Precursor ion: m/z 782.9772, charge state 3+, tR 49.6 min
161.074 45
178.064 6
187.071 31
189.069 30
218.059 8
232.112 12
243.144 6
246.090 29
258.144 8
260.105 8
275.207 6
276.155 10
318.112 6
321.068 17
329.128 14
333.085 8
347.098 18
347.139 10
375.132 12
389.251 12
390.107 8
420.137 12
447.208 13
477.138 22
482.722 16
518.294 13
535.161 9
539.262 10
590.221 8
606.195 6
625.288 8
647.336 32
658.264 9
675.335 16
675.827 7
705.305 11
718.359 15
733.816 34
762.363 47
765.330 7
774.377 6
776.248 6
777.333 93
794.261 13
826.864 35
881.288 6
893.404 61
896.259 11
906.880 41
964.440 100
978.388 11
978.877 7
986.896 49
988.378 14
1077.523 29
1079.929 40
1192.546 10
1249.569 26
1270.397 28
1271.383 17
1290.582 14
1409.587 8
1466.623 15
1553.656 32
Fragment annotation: 161.074 -> a_2; 187.071 -> internal-GE; 189.069 -> b_2; 218.059 -> internal-GC(cam); 232.112 -> internal-C(cam)V-28; 243.144 -> internal-NK; 246.090 -> b_3; 260.105 -> internal-C(cam)V; 275.207 -> y_2; 318.112 -> internal-MGE; 321.068 -> internal-C(cam)C(cam); 333.085 -> internal-C(cam)GD; 347.139 -> a_4; 375.132 -> b_4; 389.251 -> y_3; 390.107 -> internal-GC(cam)GD; 420.137 -> internal-C(cam)C(cam)V; 447.208 -> y_7^2; 482.722 -> y_8^2; 518.294 -> y_4; 535.161 -> b_5; 539.262 -> y_9^2; 625.288 -> y_11^2; 647.336 -> y_5; 705.305 -> y_12^2; 733.816 -> y_13^2; 762.363 -> y_6; 776.248 -> b_7-18; 777.333 -> y_14^2; 794.261 -> b_7; 826.864 -> y_15^2; 881.288 -> b_8; 893.404 -> y_7; 906.880 -> y_16^2; 964.440 -> y_8; 978.388 -> y_17-17^2; 986.896 -> y_17^2; 1077.523 -> y_9; 1079.929 -> y_19^2; 1192.546 -> y_10; 1249.569 -> y_11; 1270.397 -> b_12; 1409.587 -> y_12; 1466.623 -> y_13; 1553.656 -> y_14
Potential peptides: {"GMGEC(cam)C(cam)VSGC(cam)GDIAMDEENKK": 0.99}
PTMs: carbamidomethylation on C5, carbamidomethylation on C6 and carbamidomethylation on C10
Molecular formula: C89H147N27O37S5
Calculated mass: 2345.9055 Da
Mass error: +1.8 ppm
Bonds covered: 18 of 20
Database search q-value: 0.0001
Precursor neutral mass: 2345.910 Da
Order not shown by the fragments: G1-M2

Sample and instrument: Peptides were generated by digestion with trypsin.